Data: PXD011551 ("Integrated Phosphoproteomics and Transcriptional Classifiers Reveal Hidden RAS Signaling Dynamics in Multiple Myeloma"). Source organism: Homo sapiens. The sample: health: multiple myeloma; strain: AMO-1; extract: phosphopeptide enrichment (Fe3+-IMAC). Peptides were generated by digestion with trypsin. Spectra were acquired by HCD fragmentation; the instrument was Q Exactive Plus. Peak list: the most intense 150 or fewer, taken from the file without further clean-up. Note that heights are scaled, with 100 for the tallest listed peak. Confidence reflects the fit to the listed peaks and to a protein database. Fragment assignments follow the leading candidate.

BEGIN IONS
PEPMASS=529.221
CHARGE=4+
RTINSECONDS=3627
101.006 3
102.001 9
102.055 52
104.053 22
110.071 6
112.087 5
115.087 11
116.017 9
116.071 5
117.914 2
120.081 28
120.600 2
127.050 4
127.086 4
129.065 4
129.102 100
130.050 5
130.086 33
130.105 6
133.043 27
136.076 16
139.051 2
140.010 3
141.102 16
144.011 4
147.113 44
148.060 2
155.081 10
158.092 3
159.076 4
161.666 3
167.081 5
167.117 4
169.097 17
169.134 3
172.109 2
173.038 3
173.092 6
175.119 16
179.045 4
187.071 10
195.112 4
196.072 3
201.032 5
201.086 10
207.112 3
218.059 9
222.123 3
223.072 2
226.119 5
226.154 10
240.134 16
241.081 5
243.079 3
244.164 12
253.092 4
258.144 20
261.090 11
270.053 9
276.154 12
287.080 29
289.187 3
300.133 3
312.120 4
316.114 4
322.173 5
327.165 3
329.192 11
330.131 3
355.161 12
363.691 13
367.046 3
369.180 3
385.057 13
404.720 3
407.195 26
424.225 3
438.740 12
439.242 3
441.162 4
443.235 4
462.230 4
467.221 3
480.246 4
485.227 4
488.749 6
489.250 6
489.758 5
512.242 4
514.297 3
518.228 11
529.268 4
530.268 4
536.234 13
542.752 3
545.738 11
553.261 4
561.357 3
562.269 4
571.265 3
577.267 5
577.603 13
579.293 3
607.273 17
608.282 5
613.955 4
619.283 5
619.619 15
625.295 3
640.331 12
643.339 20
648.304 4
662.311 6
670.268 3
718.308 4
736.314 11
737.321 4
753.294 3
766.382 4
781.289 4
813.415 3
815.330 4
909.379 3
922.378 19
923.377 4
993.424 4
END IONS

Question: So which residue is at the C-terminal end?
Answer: Lysine, K.

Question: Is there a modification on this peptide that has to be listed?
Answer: Yes, the following: carbamidomethylation on C1 and phosphorylation on S3.

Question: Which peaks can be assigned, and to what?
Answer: y1 +K (147.11), y2 +E (276.15), y3 +M (407.20), y4 +E (536.23), y5 +A (607.27), y6 +E (736.31), y8 +GE (922.38), y9 +A (993.42), y10^2 +P (545.74), y15^3 (577.27), b2 +C(cam)G (218.06), b3 +S(ph) (385.06), y1-H2O (129.10), y1-NH3 (130.09), y2-H2O (258.14), y4-H2O (518.23), y6-H2O (718.31), b3-H3PO4 (287.08), b3-H2O (367.05), b9-H3PO4^2 (512.24), b14-NH3^2 (781.29), a1 (133.04), internal-PAG (226.12), internal-EEA-H2O (312.12), internal-GEE (316.11), internal-EEA (330.13), internal-PAGE (355.16), immonium E (102.06), immonium M (104.05), immonium R-NH3 (112.09), y1-H2O+i (130.11), y6+i (737.32), y8+i (923.38)

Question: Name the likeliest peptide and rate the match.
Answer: C(cam)GS(ph)PREEKPAGEEAEMEK (almost certain, 99%)

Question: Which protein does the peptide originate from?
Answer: CapZ-interacting protein (RCSD1, Q6JBY9), residues 296 to 313.